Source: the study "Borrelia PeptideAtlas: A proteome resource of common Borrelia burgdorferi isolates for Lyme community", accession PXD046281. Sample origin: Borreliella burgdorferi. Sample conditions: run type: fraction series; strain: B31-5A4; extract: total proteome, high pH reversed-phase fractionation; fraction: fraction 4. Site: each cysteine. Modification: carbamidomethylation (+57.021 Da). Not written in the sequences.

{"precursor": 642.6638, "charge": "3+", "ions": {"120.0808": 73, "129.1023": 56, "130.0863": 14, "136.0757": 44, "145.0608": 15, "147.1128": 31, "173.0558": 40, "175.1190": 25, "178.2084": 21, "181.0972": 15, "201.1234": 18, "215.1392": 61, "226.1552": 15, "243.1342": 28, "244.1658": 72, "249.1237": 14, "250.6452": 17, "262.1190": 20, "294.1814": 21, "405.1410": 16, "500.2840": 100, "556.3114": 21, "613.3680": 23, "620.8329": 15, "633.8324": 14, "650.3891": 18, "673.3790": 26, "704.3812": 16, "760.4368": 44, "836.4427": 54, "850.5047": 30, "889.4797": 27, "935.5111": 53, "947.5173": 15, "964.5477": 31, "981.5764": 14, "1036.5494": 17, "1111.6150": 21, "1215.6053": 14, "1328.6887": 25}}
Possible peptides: not identified